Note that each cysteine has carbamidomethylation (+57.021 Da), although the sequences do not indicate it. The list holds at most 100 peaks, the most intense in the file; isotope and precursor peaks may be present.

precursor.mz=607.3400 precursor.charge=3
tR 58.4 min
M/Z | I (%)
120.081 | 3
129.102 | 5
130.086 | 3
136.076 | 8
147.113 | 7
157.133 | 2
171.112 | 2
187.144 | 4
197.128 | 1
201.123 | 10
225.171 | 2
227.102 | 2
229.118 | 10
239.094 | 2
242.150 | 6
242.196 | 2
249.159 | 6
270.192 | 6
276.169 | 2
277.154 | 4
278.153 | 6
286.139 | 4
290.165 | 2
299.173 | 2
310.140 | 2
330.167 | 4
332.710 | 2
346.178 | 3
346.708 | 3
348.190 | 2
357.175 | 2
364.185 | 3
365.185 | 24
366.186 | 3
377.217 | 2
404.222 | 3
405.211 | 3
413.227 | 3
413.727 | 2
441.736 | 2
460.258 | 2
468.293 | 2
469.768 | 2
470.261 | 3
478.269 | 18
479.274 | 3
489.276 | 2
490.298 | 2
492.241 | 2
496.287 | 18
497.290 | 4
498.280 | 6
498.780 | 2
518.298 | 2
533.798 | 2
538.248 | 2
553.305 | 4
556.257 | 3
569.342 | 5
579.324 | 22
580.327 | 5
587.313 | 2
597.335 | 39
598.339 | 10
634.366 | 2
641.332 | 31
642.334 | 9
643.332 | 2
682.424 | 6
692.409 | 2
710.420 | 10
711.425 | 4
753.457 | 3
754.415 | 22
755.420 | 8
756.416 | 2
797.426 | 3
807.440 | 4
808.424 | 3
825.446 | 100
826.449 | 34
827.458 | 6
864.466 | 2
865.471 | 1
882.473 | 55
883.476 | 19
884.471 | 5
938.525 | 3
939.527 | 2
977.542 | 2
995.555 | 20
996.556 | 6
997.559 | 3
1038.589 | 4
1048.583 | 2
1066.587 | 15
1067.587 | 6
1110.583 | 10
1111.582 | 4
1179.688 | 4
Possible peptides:
1. RLPETIDLGALYLSMK (0.99)
Chemical formula: C82H138N20O24S | Calculated mass: 1818.9914 Da | Error: +3.7 ppm | Backbone bonds with an ion: 13 of 15 | Organism: Homo sapiens | Order taken from the database: R1-L2, P3-E4
Annotated peaks:
| m/z | ion |
|---|---|
| 129.102 | y1-H2O |
| 130.086 | y1-NH3 |
| 136.076 | Y immonium |
| 147.113 | y1 |
| 171.112 | int. LG |
| 201.123 | int. LS |
| 227.102 | int. PE |
| 229.118 | int. ID |
| 242.150 | int. LGA |
| 242.196 | a2 |
| 249.159 | int. LY-CO |
| 270.192 | b2 |
| 277.154 | int. LY |
| 278.153 | y2 |
| 286.139 | int. DLG |
| 290.165 | b5-H2O^2 |
| 299.173 | b5^2 |
| 330.167 | int. TID |
| 346.178 | int. YLS-H2O |
| 346.708 | b6-H2O^2 |
| 348.190 | int. ALY |
| 357.175 | int. DLGA |
| 364.185 | int. YLS |
| 365.185 | y3 |
| 366.186 | y3 M+1 |
| 404.222 | b7-H2O^2 |
| 405.211 | int. GALY |
| 413.227 | b7^2 |
| 413.727 | b7^2 M+1 |
| 441.736 | y8^2 |
| 460.258 | y4-H2O |
| 468.293 | a4 |
| 469.768 | b8^2 |
| 478.269 | y4 |
| 479.274 | y4 M+1 |
| 489.276 | b9-H2O^2 |
| 496.287 | b4 |
| 497.290 | b4 M+1 |
| 498.280 | b9^2 |
| 498.780 | b9^2 M+1 |
| 533.798 | b10^2 |
| 556.257 | int. PETID |
| 569.342 | a5 |
| 579.324 | b5-H2O |
| 580.327 | b5-H2O M+1 |
| 597.335 | b5 |
| 598.339 | b5 M+1 |
| 641.332 | y5 |
| 642.334 | y5 M+1 |
| 643.332 | y5 M+2 |
| 682.424 | a6 |
| 692.409 | b6-H2O |
| 710.420 | b6 |
| 711.425 | b6 M+1 |
| 754.415 | y6 |
| 755.420 | y6 M+1 |
| 807.440 | b7-H2O |
| 808.424 | b7-NH3 |
| 825.446 | b7 |
| 826.449 | b7 M+1 |
| 827.458 | b7 M+2 |
| 864.466 | y8-H2O |
| 865.471 | y8-H2O M+1 |
| 882.473 | y8 |
| 883.476 | y8 M+1 |
| 884.471 | y8 M+2 |
| 938.525 | b8 |
| 939.527 | b8 M+1 |
| 977.542 | b9-H2O |
| 995.555 | b9 |
| 996.556 | b9 M+1 |
| 997.559 | b9 M+2 |
| 1038.589 | a10 |
| 1048.583 | b10-H2O |
| 1066.587 | b10 |
| 1067.587 | b10 M+1 |
| 1110.583 | y10 |
| 1111.582 | y10 M+1 |

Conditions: This sample is of Homo sapiens origin. Fragmentation by HCD.